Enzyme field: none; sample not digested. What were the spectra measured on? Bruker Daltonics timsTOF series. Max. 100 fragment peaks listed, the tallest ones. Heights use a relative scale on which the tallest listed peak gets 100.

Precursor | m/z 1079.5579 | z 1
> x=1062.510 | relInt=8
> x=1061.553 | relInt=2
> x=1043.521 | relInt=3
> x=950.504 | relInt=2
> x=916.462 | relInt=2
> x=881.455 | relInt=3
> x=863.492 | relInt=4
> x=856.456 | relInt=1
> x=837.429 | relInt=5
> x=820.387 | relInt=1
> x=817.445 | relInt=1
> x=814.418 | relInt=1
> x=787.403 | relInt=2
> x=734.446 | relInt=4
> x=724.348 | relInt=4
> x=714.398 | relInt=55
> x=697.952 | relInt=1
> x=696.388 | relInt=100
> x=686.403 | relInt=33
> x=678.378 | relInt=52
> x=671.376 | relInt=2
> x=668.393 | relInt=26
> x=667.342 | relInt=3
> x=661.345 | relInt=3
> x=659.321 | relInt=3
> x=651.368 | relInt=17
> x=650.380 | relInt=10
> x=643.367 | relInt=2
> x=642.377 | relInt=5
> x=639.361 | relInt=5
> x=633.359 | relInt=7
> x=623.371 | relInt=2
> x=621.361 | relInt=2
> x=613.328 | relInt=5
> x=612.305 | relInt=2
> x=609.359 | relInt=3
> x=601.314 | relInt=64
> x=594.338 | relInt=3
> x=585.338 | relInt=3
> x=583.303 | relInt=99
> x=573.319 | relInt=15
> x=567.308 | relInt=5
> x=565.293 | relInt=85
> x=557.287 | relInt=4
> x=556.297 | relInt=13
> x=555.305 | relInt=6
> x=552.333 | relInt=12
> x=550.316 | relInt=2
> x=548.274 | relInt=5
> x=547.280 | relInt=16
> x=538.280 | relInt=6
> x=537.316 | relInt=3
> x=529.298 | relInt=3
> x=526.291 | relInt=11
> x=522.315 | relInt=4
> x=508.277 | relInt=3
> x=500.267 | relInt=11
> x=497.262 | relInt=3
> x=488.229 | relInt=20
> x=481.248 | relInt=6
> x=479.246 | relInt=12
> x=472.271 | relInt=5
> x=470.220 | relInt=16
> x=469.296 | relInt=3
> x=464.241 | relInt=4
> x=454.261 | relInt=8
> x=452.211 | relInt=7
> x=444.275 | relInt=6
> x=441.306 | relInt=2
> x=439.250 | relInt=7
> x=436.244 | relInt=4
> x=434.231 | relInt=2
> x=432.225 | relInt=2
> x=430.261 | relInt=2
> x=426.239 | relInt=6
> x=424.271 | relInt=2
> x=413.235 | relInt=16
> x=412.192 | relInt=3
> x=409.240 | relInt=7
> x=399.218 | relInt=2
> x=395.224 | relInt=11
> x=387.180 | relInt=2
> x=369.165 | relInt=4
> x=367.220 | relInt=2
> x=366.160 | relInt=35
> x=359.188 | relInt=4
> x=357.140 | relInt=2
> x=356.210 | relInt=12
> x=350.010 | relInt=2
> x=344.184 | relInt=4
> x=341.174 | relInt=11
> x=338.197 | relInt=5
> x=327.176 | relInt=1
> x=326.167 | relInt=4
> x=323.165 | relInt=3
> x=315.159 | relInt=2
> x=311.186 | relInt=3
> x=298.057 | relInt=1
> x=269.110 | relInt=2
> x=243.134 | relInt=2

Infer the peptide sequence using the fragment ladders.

A neutral mass of 1078.551 Da follows from the precursor at m/z 1079.5579 with charge 1+.

The y-ion series, read from the C-terminus, with a start of 19.018 (water plus a proton):
y2 269.110: +250.092 = maybe C + F, or S + Y; order not shown
y3 366.160: +97.050 = P
y4 479.246: +113.086 = L/I
y(n) 724.348: +245.102 = maybe M + N; order not shown
y(n) 837.429: +113.081 = L/I
y(n) 950.504: +113.075 = L/I
From: last y ion; to: whole peptide (MH+); difference: 129.05 = E

b series from the N-terminal end, starting value H+ (1.007):
b2 243.134: +242.127 = maybe E + L/I, or K + N; order not shown
b3 356.210: +113.076 = L/I
b4 413.235: +57.025 = G
b5 500.267: +87.032 = S
b6 601.314: +101.047 = T
b7 714.398: +113.084 = L/I
From the final b ion to the full peptide (MH+, water subtracted): 347.15 = a gap of unknown composition

These steps get as far as ELLGSTLP{250.092}, leaving the gaps open. L = Leu or Ile.

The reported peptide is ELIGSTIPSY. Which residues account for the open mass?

The gap of 250.092 is SY, calculated 250.095.
The whole peptide comes to 1078.555 Da, against 1078.551 measured.

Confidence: 0.99
Annotation: 269.110 [y2], 366.160 [y3], 479.246 [y4], 724.348 [y7], 837.429 [y8], 950.504 [y9], 243.134 [b2], 356.210 [b3], 413.235 [b4], 500.267 [b5], 601.314 [b6], 714.398 [b7], 583.303 [b6-H2O], 696.388 [b7-H2O], 472.271 [a5], 573.319 [a6], 686.403 [a7], 1061.553 [precursor-H2O], 1062.510 [precursor-NH3], 359.188 [internal-IGST], 399.218 [internal-STIP]